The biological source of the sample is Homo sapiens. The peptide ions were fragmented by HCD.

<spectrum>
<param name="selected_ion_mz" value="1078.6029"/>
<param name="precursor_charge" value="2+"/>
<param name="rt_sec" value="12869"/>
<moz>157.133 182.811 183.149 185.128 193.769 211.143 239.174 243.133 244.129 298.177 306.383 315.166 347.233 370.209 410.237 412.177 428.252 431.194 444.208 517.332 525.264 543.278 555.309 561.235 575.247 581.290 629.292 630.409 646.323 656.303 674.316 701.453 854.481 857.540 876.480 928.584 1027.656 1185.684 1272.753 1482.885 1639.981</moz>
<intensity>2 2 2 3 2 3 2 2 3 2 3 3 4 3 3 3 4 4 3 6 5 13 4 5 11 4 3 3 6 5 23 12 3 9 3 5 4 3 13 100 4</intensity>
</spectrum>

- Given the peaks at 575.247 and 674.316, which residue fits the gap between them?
  Gap 99.069: valine (V), residue mass 99.068.

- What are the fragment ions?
  y3+ = 347.233 | y5+ = 517.332 | y6+ = 630.409 | y7+ = 701.453 | y9+ = 857.540 | y10+ = 928.584 | y11+ = 1027.656 | y14+ = 1272.753 | y16+ = 1482.885 | b2+ = 185.128 | b4+ = 431.194 | b6+ = 575.247 | b7+ = 674.316 | b7-H2O+ = 656.303 | a2+ = 157.133 | a7+ = 646.323 | PI-CO internal = 183.149 | PI internal = 211.143 | SGV internal = 244.129 | PIS internal = 298.177 | PISSAV internal = 555.309

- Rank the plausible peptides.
  ALMDSGVPISSAVAGVAIGLVTK
Estimated probability: 99%

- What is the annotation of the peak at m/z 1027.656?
  m/z 1027.656 corresponds to y11+, i.e. the last 11 residues (VAGVAIGLVTK), charge 1+.

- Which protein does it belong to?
  Polyribonucleotide nucleotidyltransferase 1, mitochondrial (PNPT1, Q8TCS8), residues 494 to 516.